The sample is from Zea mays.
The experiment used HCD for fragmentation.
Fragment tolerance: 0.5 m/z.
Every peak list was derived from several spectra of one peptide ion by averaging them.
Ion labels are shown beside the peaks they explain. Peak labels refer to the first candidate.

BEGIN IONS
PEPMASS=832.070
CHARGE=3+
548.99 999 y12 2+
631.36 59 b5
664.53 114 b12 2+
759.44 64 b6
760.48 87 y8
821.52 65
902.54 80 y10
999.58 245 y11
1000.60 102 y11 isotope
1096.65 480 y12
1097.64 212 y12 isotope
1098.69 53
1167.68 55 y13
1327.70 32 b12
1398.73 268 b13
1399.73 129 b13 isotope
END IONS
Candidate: KEEEDKPAAEEAAPPAAAAAAAEEK
How sure: probable
Chemical formula: C105H168N28O42 | Intensity explained: 96% | Bonds covered: 7 of 24 | Order not shown by the fragments: K1-D5, P7-A12, A18-K25